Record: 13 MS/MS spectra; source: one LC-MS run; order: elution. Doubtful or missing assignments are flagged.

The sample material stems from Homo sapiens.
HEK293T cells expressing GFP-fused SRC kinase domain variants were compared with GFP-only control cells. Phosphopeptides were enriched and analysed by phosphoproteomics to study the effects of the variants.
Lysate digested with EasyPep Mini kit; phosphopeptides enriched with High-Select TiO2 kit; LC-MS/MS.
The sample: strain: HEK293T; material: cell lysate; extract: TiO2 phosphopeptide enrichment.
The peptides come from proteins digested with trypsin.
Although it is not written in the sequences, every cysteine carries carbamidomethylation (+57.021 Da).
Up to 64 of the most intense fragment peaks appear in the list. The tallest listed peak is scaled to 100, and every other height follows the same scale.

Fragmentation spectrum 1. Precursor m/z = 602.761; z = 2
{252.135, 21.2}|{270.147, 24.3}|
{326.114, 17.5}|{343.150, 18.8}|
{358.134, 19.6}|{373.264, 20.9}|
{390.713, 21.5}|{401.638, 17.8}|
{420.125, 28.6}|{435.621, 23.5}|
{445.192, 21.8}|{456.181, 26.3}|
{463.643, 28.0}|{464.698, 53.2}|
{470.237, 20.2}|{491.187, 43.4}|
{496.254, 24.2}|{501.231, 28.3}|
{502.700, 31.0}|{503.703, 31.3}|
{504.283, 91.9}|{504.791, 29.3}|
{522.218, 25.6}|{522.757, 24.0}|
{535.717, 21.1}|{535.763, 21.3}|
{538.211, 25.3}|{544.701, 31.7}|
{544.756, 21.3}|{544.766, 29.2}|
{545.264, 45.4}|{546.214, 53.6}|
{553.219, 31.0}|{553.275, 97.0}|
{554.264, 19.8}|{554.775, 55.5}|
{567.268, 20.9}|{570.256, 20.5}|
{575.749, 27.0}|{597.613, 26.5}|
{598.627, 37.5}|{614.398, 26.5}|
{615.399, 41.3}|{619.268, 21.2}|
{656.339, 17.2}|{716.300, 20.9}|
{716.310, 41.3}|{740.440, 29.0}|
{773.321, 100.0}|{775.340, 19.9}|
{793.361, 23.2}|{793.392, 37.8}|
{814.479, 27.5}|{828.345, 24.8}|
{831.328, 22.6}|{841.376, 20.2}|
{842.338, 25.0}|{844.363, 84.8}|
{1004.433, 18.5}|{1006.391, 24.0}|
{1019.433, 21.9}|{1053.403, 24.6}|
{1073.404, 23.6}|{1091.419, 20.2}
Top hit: ISCAGPQTY(ph)K [confident]
Bonds covered: 6 of 9
Precursor neutral mass: 1203.507 Da
Peak assignments:
491.187: y3
502.700: y8^2
546.214: y9^2
716.300: y5
773.321: y6
844.363: y7
1073.404: y9-H2O
1091.419: y9

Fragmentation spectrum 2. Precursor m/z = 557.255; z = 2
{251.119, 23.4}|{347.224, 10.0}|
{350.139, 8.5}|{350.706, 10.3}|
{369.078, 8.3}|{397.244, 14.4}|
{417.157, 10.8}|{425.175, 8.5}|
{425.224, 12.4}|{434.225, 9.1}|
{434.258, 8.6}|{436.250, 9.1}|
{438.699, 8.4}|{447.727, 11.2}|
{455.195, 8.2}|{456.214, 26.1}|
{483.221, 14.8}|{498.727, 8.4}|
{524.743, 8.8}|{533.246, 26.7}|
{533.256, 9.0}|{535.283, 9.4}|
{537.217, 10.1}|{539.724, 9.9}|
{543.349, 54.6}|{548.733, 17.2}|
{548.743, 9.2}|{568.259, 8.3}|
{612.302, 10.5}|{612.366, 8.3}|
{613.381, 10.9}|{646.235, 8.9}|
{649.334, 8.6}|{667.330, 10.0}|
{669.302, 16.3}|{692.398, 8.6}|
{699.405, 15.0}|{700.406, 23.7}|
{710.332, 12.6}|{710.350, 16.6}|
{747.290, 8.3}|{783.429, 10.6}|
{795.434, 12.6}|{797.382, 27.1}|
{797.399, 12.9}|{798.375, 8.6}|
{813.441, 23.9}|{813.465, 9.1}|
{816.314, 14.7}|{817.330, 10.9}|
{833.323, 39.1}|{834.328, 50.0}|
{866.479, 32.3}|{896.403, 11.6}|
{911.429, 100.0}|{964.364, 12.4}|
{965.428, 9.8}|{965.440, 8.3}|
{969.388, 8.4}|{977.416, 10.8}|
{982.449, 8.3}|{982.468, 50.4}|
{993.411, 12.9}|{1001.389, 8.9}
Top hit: MANSS(ph)PVLSK [confident]
Bonds covered: 6 of 9
Precursor neutral mass: 1112.495 Da
Peak assignments:
347.224: y3
397.244: int PVLS
456.214: y8^2
483.221: y9-NH3^2
543.349: y5
548.743: parent-NH3^2
612.366: y6-H3PO4
669.302: b7-H3PO4
699.405: y7-H3PO4
710.350: y6
797.382: y7
813.441: y8-H3PO4
911.429: y8
965.428: y9-NH3
982.468: y9

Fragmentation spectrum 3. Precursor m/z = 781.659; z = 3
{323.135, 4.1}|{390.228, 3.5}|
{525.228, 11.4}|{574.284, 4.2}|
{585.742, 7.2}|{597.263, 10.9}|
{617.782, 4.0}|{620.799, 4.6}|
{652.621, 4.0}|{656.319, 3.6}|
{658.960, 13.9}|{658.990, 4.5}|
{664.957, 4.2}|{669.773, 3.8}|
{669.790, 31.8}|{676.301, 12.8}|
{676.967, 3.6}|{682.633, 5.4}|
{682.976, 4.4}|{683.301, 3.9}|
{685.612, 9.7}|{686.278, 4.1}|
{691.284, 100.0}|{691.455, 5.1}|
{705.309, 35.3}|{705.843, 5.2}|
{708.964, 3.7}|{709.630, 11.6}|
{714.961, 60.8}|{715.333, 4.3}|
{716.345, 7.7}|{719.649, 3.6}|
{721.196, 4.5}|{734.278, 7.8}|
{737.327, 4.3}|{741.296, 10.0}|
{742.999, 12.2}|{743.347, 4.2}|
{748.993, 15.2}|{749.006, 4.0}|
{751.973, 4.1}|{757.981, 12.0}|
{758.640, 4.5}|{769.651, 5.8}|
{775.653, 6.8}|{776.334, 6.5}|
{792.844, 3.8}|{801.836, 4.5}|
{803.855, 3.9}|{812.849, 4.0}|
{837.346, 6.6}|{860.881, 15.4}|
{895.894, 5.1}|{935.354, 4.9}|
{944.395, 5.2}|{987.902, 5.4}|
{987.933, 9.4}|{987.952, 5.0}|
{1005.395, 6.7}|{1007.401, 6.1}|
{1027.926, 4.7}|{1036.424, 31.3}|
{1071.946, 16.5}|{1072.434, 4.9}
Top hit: AEAPSS(ph)PDVAPAGKEDS(ph)PSASGR [possible] or AEAPSS(ph)PDVAPAGKEDSPS(ph)ASGR [unlikely] or AEAPSS(ph)PDVAPAGKEDSPSAS(ph)GR [unlikely] or AEAPS(ph)SPDVAPAGKEDS(ph)PSASGR [unlikely]
These differ only in where the modification sits.
Precursor neutral mass: 2341.955 Da
Peak assignments (best match):
525.228: b6-H3PO4
585.742: y11^2
620.799: y13-H3PO4^2
656.319: y14-H3PO4^2
669.790: y13^2
691.284: y20^3
705.309: y14^2
705.843: y15-H3PO4^2
714.961: y21^3
741.296: y7
748.993: parent-H3PO4^3
757.981: y22^3
775.653: parent-H2O^3
792.844: b16-H2O^2
801.836: b16^2
803.855: y16-NH3^2
860.881: y17^2
944.395: y18^2
987.902: y19^2
1005.395: b10
1027.926: y20-NH3^2
1036.424: y20^2
1071.946: y21^2

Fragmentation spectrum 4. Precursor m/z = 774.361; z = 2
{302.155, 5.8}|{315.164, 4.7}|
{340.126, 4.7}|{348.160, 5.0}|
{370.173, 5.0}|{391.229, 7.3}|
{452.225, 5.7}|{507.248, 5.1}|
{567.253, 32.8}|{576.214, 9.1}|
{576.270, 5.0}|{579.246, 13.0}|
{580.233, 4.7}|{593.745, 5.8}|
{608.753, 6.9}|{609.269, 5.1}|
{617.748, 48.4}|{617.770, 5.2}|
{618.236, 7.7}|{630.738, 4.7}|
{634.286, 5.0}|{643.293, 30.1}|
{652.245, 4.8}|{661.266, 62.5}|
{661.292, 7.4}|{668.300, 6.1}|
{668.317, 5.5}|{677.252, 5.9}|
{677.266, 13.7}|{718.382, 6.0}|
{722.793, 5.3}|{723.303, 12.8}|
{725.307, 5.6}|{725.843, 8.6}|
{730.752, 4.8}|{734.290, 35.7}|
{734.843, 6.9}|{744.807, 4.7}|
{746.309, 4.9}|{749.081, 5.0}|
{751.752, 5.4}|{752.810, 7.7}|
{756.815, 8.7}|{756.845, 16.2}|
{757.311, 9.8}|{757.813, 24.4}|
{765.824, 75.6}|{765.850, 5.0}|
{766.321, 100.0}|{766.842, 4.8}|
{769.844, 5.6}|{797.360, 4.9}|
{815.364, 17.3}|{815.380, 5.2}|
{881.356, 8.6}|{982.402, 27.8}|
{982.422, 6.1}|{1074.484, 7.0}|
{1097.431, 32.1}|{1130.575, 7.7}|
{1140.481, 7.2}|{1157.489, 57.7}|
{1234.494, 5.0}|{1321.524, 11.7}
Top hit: YVKPTEPVTDY(ph)R [probable]
Bonds covered: 4 of 11
Precursor neutral mass: 1546.707 Da
Peak assignments:
391.229: b3
579.246: y9^2
634.286: y10-H2O^2
643.293: y10^2
718.382: b6
765.850: parent-NH3^2
1130.575: b10
1157.489: y9

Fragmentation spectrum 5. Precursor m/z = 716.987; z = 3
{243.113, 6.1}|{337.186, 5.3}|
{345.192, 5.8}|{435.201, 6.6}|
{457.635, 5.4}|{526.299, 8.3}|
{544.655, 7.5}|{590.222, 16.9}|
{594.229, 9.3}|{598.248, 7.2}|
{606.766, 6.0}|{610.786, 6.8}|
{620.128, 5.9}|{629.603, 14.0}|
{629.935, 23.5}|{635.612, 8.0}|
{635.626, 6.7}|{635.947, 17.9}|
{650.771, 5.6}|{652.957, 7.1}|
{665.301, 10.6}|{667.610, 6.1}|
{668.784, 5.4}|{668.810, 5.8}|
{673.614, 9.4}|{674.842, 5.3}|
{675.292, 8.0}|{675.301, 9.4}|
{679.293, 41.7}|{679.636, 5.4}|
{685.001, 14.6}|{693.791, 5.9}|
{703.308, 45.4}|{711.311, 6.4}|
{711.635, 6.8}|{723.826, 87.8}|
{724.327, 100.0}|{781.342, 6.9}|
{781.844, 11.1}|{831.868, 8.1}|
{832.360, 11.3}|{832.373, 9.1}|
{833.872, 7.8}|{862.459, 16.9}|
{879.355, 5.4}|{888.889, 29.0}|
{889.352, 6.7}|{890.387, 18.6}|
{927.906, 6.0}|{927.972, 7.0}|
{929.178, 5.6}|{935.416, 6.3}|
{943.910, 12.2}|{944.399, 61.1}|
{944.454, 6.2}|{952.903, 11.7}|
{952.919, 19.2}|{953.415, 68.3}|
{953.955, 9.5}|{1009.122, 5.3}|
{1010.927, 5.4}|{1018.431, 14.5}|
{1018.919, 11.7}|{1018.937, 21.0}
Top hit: IMQNTDPHSQEY(ph)VEHLK [probable]
Bonds covered: 9 of 16
Precursor neutral mass: 2147.939 Da
Peak assignments:
345.192: a3
526.299: y4
598.248: y9-NH3^2
606.766: y9^2
635.612: y15^3
635.947: y15^3+i
675.301: y10^2
679.293: y16^3
703.308: b6
711.311: parent-NH3^3
723.826: y11^2
724.327: y11^2+i
781.342: y12^2
781.844: y12^2+i
831.868: y13^2
832.373: y13^2+i
888.889: y14^2
943.910: y15-H2O^2
944.399: y15-NH3^2
952.919: y15^2
1018.431: y16^2
1018.937: y16^2+i

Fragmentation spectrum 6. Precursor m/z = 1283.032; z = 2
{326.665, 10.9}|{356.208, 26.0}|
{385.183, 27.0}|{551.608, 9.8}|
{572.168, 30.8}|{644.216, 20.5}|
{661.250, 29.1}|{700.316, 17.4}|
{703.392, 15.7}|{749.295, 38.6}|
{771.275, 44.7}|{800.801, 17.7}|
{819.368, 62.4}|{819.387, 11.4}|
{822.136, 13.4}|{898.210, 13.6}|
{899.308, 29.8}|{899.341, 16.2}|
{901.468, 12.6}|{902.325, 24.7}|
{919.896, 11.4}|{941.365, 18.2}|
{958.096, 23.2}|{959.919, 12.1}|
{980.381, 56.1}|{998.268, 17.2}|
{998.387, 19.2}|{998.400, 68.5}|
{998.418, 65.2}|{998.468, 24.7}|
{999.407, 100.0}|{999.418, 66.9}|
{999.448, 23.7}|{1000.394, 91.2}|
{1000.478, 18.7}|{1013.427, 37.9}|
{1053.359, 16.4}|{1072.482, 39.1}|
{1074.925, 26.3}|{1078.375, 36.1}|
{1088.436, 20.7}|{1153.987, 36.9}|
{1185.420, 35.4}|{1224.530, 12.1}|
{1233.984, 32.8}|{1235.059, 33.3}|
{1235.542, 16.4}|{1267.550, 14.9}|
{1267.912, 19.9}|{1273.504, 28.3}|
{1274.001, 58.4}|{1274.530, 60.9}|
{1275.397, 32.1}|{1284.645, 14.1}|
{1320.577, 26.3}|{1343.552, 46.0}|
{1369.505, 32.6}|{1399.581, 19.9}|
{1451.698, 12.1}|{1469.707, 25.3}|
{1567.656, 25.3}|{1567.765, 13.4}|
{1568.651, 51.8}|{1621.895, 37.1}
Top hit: (pyro)-QENCGAQQVPAGPGTST(ph)PPSS(ph)PVR [possible] or (pyro)-QENCGAQQVPAGPGTST(ph)PPS(ph)SPVR [unlikely] or (pyro)-QENCGAQQVPAGPGTS(ph)TPPSS(ph)PVR [unlikely] or (pyro)-QENCGAQQVPAGPGTSTPPS(ph)S(ph)PVR [unlikely]
These differ only in where the modification sits.
Precursor neutral mass: 2564.049 Da
Peak assignments (best match):
385.183: int GAQQ
572.168: b5
771.275: b7
819.368: y7
899.341: b8
980.381: b9-H2O
998.400: b9
1000.394: y8
1153.987: y22-H2O^2
1274.001: parent-H2O^2
1274.530: parent-NH3^2
1320.577: b13
1399.581: y13
1469.707: y15-H3PO4
1567.656: y15

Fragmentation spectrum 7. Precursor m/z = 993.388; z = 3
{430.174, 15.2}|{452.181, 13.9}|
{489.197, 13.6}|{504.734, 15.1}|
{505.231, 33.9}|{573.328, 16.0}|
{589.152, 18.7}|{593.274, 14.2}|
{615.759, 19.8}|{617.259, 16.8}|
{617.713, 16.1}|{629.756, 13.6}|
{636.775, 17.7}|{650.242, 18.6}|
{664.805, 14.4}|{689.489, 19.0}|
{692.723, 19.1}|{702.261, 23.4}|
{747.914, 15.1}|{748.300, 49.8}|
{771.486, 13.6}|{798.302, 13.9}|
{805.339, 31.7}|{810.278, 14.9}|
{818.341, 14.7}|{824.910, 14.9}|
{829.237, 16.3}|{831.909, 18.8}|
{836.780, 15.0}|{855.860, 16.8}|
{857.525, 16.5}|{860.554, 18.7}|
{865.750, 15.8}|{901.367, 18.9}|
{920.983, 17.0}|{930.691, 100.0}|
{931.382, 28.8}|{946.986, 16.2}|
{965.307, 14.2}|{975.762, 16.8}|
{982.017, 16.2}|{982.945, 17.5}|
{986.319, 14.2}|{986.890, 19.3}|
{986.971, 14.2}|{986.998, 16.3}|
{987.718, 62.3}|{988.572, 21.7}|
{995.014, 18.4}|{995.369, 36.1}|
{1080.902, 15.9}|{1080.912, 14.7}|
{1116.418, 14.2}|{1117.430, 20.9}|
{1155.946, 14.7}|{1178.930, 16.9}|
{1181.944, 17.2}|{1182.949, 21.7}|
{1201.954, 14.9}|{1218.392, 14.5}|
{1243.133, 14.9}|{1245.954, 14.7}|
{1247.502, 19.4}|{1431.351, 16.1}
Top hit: TSPSDGAMANYESTEVMGDGESAHDS(ph)PR [unlikely] or TSPSDGAMANY(ph)ESTEVMGDGESAHDSPR [unlikely]
These differ only in where the modification sits.
Precursor neutral mass: 2977.142 Da
Peak assignments (best match):
593.274: y5-H3PO4
818.341: b9
930.691: y26^3
987.718: parent-NH3^3
1080.912: y19^2
1116.418: y20^2
1181.944: y21^2

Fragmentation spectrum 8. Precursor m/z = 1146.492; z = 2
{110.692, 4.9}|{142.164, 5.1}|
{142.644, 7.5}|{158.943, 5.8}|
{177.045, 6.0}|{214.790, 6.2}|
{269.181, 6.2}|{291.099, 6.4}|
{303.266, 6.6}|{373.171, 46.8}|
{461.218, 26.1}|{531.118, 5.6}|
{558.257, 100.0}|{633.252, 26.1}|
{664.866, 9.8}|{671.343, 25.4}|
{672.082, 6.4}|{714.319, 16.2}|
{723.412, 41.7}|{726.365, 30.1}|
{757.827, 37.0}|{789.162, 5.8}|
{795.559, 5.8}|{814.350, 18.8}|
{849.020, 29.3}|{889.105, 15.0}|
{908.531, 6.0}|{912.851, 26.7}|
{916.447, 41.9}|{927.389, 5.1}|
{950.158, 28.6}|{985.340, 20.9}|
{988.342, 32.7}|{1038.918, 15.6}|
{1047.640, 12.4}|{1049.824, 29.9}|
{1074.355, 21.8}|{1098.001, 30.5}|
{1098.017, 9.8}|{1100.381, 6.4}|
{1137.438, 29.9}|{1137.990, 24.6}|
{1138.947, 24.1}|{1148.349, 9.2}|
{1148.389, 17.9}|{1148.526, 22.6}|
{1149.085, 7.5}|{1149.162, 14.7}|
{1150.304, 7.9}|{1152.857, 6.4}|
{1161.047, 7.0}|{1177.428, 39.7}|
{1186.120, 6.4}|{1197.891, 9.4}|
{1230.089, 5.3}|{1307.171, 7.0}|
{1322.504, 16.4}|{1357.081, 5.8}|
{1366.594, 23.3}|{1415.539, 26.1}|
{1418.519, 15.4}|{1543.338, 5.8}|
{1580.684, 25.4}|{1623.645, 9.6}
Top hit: TPQQEETTY(ph)YQTALPGNDR [unlikely] or TPQQEETTYY(ph)QTALPGNDR [unlikely] or TPQQEETTYYQT(ph)ALPGNDR [unlikely] or TPQQEETT(ph)YYQTALPGNDR [unlikely]
These differ only in where the modification sits.
Precursor neutral mass: 2290.969 Da
Peak assignments (best match):
461.218: y4
558.257: y5
671.343: y6
814.350: b7
1038.918: y17-NH3^2
1137.990: parent-NH3^2

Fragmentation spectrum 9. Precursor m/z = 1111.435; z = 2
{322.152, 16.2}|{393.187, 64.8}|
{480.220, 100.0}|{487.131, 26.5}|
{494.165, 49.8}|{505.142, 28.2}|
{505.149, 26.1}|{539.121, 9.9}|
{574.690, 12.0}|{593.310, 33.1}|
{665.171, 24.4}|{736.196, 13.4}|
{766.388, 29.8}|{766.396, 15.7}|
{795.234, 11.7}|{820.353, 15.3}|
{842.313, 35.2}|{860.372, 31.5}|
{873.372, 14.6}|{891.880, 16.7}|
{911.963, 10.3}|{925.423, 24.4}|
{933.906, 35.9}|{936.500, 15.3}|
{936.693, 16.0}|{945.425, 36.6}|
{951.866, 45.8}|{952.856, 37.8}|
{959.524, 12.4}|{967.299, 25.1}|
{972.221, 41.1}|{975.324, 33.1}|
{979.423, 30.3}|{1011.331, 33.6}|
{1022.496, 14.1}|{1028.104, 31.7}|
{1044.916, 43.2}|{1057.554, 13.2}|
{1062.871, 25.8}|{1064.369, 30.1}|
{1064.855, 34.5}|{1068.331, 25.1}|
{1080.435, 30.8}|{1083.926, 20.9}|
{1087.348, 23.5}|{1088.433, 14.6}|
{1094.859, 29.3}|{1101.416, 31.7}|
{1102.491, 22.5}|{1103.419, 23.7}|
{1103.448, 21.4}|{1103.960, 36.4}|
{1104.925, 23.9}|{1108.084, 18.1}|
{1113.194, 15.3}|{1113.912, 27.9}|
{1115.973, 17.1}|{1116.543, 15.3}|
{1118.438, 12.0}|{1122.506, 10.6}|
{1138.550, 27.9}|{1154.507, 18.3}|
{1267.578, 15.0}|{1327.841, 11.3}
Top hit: GY(ph)GFCEYQDQETALSAM(ox)R [probable]
Bonds covered: 7 of 17
Precursor neutral mass: 2220.855 Da
Peak assignments:
322.152: y2
393.187: y3
480.220: y4
487.131: b4-H2O
505.149: b4
593.310: y5
665.171: b5
1022.496: y9
1068.331: b8-NH3

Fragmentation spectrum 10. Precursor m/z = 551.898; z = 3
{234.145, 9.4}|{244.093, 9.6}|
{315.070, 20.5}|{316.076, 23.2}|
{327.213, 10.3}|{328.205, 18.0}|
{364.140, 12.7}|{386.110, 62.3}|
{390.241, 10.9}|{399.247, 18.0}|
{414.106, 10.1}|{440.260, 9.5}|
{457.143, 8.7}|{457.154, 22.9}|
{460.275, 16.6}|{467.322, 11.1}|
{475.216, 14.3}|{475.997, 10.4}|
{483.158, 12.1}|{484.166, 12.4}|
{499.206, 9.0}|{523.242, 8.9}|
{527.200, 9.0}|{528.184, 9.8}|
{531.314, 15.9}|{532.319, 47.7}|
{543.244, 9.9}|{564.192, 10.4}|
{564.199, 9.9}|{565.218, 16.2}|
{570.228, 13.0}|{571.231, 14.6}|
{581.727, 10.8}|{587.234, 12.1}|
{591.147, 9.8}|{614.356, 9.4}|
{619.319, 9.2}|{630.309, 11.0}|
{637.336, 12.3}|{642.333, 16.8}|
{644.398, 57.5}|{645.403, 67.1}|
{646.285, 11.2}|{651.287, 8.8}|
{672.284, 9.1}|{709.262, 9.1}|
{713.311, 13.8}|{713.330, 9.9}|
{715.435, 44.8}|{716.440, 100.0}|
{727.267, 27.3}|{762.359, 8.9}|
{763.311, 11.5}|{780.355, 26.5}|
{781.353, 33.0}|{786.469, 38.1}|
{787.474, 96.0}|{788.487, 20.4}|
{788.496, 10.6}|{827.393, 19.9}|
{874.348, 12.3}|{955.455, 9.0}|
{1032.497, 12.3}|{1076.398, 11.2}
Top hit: EIHDGLDFYY(ph)SSK [likely] or EIHDGLDFY(ph)YSSK [unlikely]
These differ only in where the modification sits.
Precursor neutral mass: 1652.672 Da
Peak assignments (best match):
234.145: y2
364.140: y5^2
564.199: y4
571.231: y9-H2O^2
709.262: y5-H2O
727.267: y5
780.355: b7
874.348: y6

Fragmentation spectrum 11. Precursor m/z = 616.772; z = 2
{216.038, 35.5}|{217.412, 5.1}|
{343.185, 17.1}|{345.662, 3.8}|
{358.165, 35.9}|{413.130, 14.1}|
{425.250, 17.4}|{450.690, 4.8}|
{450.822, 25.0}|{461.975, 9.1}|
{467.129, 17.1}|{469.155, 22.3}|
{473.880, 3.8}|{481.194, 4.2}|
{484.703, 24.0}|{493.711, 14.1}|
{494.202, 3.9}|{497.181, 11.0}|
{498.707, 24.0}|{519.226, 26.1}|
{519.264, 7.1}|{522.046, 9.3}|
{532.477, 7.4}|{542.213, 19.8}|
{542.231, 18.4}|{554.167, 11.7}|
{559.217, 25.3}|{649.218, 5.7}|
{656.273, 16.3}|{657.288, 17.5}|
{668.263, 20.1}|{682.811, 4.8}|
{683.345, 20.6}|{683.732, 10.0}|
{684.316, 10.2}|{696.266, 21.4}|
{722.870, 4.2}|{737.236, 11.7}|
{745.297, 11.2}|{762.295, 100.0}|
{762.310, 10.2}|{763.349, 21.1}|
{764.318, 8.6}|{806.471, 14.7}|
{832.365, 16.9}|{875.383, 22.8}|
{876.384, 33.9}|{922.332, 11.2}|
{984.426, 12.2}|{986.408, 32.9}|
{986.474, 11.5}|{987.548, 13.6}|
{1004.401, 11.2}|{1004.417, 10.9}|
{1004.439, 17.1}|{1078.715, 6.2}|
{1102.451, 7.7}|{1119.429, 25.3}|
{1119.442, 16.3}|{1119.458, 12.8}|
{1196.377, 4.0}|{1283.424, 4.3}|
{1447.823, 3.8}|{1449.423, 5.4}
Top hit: LDELY(ph)GTWR [confident]
Bonds covered: 5 of 8
Precursor neutral mass: 1231.529 Da
Peak assignments:
343.185: y2-H2O
358.165: b3
493.711: y7-H2O^2
494.202: y7-NH3^2
519.264: y4
696.266: b5-H2O
762.295: y5
875.383: y6
986.408: y7-H2O
1004.417: y7
1119.458: y8

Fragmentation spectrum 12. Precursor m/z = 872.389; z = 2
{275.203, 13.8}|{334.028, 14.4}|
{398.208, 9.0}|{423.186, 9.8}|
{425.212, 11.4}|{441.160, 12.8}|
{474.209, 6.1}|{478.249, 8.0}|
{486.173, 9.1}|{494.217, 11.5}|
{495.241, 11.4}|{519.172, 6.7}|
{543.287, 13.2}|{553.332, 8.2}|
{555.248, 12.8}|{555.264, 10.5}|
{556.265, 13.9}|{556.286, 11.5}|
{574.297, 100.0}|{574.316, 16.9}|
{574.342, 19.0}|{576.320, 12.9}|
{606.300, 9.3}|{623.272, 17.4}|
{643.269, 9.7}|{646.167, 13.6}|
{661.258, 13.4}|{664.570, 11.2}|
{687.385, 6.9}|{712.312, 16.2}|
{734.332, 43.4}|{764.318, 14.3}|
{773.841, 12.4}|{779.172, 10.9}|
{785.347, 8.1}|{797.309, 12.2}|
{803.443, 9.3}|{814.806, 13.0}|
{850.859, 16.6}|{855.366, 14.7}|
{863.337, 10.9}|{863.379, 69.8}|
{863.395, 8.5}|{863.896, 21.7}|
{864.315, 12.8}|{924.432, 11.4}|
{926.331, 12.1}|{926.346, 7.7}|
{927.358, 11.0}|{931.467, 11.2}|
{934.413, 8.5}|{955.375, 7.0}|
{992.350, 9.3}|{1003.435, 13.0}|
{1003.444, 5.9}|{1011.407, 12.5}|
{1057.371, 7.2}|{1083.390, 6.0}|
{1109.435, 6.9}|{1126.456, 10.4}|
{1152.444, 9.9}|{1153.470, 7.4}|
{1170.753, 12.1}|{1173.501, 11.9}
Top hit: QAEEIY(ph)ENIPGLCK [possible]
Precursor neutral mass: 1742.763 Da
Peak assignments:
441.160: b4-NH3
574.297: y5
687.385: y6
764.318: y12-NH3^2
863.379: parent-H2O^2
926.331: b7-NH3
1057.371: b8
1152.444: b9-H2O
1173.501: y9

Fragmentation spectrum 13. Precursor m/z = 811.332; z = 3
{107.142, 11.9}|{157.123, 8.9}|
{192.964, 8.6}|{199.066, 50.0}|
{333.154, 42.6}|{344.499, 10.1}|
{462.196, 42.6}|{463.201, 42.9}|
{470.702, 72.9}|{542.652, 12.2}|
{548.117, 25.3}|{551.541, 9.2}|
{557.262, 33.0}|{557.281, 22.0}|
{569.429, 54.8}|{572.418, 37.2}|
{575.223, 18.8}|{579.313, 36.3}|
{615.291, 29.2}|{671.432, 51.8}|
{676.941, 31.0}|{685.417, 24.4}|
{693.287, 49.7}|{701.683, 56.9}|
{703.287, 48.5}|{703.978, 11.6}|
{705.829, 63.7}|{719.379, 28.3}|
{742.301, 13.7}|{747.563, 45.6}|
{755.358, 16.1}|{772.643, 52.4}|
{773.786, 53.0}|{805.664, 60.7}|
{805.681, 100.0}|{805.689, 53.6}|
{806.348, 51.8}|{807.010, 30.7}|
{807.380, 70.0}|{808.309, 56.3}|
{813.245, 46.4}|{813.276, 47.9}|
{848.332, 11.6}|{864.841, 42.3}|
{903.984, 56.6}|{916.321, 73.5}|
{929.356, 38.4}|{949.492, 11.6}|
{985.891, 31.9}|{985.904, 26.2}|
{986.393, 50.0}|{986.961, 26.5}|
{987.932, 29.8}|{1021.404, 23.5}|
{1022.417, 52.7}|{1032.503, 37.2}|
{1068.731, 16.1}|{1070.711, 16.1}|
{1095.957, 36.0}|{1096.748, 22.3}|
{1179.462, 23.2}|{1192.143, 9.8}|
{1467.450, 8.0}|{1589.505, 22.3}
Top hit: ENFALECSPAFQVS(ph)DDEHEK [likely] or ENFALECS(ph)PAFQVSDDEHEK [unlikely]
These differ only in where the modification sits.
Precursor neutral mass: 2430.974 Da
Peak assignments (best match):
462.196: b4
470.702: y8-H3PO4^2
557.281: b5-H2O
805.664: parent-NH3^3
864.841: y14^2
929.356: y15^2
985.891: y16^2
986.393: y16^2+i
1021.404: y17^2